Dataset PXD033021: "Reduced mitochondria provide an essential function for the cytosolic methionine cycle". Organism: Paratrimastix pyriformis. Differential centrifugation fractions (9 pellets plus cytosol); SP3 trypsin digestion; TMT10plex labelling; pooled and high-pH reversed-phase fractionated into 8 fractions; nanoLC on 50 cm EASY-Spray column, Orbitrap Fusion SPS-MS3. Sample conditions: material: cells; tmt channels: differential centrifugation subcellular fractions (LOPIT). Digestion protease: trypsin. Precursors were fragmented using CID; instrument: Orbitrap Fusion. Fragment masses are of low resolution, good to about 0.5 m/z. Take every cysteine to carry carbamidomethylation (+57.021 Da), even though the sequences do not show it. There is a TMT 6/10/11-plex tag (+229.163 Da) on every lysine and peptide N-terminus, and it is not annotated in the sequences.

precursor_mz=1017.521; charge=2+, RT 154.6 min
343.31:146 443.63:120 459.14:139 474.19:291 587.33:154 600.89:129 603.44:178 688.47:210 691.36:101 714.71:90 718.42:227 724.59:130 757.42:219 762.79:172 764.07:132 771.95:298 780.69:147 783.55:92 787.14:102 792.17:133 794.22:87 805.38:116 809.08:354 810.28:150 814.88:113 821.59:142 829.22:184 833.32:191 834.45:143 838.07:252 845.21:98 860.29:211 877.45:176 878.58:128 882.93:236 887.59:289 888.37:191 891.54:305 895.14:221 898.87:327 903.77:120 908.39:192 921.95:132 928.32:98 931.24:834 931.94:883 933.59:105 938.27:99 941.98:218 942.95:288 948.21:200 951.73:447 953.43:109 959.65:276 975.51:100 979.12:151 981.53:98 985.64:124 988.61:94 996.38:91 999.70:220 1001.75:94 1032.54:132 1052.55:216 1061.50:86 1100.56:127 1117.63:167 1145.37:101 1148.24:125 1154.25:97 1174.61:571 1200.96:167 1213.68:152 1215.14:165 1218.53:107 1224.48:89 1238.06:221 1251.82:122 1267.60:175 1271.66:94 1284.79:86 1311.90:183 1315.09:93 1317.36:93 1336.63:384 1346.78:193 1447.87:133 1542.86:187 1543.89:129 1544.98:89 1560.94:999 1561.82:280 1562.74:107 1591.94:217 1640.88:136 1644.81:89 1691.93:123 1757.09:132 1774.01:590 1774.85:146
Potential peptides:
- IFLDNDNLGDTLGGVQN (very high)
Modified residues: only the fixed ones; Calculated mass: 2033.0268 Da; Matched intensity: 24%; Bonds covered: 9 of 16; Protein: Alpha-actinin A (PAPYR_10900, A0ABQ8U4V7); Termini: one end was not made by the enzyme; Residues whose order the peaks leave open: F2-L3, N5-N7, G9-D10, G13-V15, Q16-N17
Labelled peaks: b1 (343.31), y5 (474.19), y6 (587.33), b3 (603.44), y7 (688.47), b4 (718.42), y9 (860.29), b7 (1061.50), b8 (1174.61), b9-H2O (1213.68), b10 (1346.78), b12-H2O (1542.86), b12-H2O M+1 (1543.89), b12 (1560.94), b12 M+1 (1561.82), b15 (1774.01), b15 M+1 (1774.85)